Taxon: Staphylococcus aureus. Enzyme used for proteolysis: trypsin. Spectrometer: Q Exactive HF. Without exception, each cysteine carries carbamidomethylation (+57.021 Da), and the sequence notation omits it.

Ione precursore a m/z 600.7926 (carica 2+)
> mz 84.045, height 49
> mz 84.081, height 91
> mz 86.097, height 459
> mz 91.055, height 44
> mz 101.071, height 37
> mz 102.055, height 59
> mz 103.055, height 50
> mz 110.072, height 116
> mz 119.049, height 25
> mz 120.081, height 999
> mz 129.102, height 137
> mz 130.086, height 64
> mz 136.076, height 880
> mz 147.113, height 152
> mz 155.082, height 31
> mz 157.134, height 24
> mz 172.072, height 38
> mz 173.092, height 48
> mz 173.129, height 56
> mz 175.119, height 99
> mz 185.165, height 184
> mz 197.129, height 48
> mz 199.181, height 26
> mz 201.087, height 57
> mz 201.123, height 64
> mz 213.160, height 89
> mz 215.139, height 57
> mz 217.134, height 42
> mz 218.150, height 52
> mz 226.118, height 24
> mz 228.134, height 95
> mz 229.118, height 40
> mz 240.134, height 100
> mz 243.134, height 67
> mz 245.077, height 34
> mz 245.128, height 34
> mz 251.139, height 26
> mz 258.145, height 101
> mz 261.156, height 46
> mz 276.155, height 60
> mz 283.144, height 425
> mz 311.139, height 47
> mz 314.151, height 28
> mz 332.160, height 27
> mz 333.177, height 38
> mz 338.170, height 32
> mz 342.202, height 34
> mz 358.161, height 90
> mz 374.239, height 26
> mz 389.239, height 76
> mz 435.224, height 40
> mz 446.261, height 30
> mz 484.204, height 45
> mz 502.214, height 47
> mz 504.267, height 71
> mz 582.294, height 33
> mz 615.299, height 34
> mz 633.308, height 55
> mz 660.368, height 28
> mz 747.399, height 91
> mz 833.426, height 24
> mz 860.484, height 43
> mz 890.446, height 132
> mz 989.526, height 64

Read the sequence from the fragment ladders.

From precursor m/z 600.7926 and charge 2+, the neutral mass comes to 1199.571 Da.

Starting from water plus a proton (19.018), the y series reads from the C-terminus:
y1 147.113: +128.095 = K
y2 276.155: +129.042 = E
y3 389.239: +113.084 = L/I
y4 504.267: +115.028 = D
y5 633.308: +129.041 = E
y7 833.426: +200.118 = maybe L/I + S, or T + V; order not shown
y8 890.446: +57.020 = G
MH+ minus the last y ion: 310.13 = maybe F + Y; order not shown

These singly charged ions give only part of the sequence: [gap 310.13]G[gap 200.118]EDLEK. Mass does not tell L from I, so L stands for either.

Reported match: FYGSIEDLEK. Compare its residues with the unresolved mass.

The gap of 310.13 is FY, calculated 310.132.
The gap of 200.118 is SI, calculated 200.116.
Calculated mass 1199.571 Da; observed 1199.571 Da.

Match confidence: confident
Fragment ions:
- imm(F), 120.081
- imm(Y), 136.076
- imm(L/I), 86.097
- a2, 283.144
- y1, 147.113
- y1-H2O, 129.102
- y8, 890.446
- y2-H2O, 258.145
- imm(K-NH3), 84.081
- int IED, 358.161
- y3, 389.239
- y4, 504.267
- int IE, 243.134
- int SI, 201.123
- y1-NH3, 130.086
- y2, 276.155
- imm(E), 102.055
- int IE-CO, 215.139
- int SI-CO, 173.129
- y5, 633.308
- imm(E-H2O), 84.045
- b2, 311.139
- int DL, 229.118
- int ED, 245.077
- y5-H2O, 615.299
- y7, 833.426